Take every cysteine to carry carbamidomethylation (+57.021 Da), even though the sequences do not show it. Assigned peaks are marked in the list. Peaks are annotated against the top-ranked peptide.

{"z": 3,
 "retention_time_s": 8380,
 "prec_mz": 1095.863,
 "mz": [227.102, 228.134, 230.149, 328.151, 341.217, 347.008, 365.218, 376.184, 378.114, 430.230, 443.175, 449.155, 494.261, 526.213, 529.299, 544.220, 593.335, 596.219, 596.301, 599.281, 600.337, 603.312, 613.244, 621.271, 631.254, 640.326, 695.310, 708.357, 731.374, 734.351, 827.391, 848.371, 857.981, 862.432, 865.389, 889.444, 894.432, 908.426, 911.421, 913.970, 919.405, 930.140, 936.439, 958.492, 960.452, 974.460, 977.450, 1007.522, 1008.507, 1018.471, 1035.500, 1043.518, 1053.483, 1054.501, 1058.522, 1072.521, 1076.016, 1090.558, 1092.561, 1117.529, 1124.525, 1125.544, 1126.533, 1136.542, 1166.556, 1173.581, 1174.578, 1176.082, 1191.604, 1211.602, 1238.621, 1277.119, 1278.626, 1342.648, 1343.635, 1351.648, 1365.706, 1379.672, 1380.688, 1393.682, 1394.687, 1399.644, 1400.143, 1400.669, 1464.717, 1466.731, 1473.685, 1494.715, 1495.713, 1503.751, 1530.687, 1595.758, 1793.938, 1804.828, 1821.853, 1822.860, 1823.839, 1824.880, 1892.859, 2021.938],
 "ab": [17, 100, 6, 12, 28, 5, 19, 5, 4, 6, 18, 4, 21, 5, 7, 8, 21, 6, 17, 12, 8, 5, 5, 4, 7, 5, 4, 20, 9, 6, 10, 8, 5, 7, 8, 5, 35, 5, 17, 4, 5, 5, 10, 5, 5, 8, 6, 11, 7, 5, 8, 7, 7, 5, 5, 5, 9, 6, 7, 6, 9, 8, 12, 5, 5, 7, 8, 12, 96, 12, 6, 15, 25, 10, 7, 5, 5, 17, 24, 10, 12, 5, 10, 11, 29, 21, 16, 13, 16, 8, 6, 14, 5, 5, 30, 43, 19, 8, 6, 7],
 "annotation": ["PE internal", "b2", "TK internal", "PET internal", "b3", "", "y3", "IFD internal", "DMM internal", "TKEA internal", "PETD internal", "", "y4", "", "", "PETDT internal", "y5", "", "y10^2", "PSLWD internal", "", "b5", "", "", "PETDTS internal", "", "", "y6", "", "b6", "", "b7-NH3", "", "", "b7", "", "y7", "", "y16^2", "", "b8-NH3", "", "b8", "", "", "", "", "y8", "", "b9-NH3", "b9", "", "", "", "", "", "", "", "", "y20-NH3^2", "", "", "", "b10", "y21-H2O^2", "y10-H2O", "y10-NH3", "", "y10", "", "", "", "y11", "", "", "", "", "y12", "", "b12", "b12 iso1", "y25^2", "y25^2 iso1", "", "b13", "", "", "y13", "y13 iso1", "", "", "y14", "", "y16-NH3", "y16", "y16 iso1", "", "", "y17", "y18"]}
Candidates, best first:
1. LNIFDMMAVTKEAPETDTSPSLWDVEFAK (confidence 0.99)
Mods: none
Elemental formula: C147H225N33O48S2
Bonds covered: 23 of 28
Protein match: Small ribosomal subunit protein mS31 (MRPS31, Q92665)
Location: 256-284
Measured neutral mass: 3284.567 Da

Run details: Species in the dataset: Homo sapiens and Mus musculus. The peptides result from digestion with trypsin. Instrument of acquisition: Q Exactive.